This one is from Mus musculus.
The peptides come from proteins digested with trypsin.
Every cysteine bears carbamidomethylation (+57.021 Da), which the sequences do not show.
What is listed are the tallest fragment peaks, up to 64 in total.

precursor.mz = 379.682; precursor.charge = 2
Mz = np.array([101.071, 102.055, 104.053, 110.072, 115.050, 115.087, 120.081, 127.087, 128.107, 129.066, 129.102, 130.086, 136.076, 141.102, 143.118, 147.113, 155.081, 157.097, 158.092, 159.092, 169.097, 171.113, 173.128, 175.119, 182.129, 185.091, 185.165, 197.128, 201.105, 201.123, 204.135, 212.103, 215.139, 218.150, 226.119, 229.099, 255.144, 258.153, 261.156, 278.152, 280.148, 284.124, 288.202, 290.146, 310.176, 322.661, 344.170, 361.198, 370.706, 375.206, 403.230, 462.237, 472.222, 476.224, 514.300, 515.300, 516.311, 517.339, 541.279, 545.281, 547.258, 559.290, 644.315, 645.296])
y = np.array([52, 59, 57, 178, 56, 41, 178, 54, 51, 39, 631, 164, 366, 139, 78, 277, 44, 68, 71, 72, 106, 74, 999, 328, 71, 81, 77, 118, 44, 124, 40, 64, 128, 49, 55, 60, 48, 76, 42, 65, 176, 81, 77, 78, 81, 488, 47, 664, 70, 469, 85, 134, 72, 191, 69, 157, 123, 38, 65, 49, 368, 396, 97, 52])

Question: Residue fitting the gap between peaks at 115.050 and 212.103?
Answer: Gap: 97.053 | Match: proline (P) | Residue mass: 97.053

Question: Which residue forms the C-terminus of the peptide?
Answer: Arginine, written R.

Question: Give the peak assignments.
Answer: y_1 +R 175.119; y_2 +W 361.198; y_3 +D 476.224; y_4 +A 547.258; y_5 +P 644.315; y_5(2+) 322.661; b_2 +GG 115.050; b_3 +P 212.103; y_1-NH3 158.092; y_2-NH3 344.170; int GPA 226.119; int PAD 284.124; imm(W) 159.092

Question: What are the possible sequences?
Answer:
1) GGPADWR (secure)

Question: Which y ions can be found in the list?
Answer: y1, y2, y3, y4 and y5.